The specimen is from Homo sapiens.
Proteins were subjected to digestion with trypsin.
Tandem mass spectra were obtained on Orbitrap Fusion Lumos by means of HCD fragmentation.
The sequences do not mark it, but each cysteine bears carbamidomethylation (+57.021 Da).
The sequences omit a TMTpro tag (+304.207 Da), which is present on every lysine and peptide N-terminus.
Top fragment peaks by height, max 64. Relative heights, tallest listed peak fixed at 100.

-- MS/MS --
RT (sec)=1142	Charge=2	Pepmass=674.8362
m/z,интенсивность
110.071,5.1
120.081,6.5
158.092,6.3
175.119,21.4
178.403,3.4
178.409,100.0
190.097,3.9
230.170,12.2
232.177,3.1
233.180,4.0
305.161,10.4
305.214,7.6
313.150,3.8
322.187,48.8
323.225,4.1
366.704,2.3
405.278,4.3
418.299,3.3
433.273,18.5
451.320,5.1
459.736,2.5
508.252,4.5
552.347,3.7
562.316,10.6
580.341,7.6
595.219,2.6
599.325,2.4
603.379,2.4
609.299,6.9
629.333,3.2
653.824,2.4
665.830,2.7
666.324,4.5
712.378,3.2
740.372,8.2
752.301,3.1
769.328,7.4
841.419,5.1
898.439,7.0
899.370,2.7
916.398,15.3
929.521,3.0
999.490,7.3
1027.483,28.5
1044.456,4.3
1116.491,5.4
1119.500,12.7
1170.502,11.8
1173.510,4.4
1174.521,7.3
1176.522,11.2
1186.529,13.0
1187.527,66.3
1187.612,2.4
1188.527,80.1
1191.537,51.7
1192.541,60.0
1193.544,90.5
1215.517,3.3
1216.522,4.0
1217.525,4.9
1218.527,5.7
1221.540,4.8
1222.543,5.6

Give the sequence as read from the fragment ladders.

The 2+ precursor at m/z 674.8362 corresponds to a neutral mass of 1347.658 Da.

Start at 19.018 (water plus a proton) and follow the y series from the C-terminus:
y1 175.119: +156.101 = R
y2 322.187: +147.068 = F
y? 508.252: +186.065 = maybe W, or A + D, or E + G; order not shown
y? 609.299: +101.047 = T
y? 769.328: +160.029 = C(+57.02)
y? 916.398: +147.070 = F
Going from the last y ion to the whole peptide (MH+): 432.27 = Q with the terminal +304.21

b series, N-terminal end first, starting from the mass of a proton (1.007):
b1 433.273: +432.266 = Q with the terminal +304.21
b2 580.341: +147.068 = F
b3 740.372: +160.031 = C(+57.02)
b4 841.419: +101.047 = T
b5 898.439: +57.020 = G
b6 1027.483: +129.044 = E
Final b -> MH+ less water: 303.17 = maybe F + R; order not shown

Answer: the peptide is QFCTGEFR, with calculated mass 1347.657 Da.

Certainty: 99%
Assignments: {"immonium F": 120.081, "y1-NH3": 158.092, "y1": 175.119, "y2-NH3": 305.161, "cleaved tag": 305.214, "y2": 322.187, "a1": 405.278, "b1": 433.273, "y4": 508.252, "a2": 552.347, "b2": 580.341, "y5": 609.299, "prec-H2O++": 665.830, "prec-NH3++": 666.324, "a3": 712.378, "b3": 740.372, "y6-NH3": 752.301, "y6": 769.328, "b4": 841.419, "b5": 898.439, "y7-NH3": 899.370, "y7": 916.398, "a6": 999.490, "b6": 1027.483}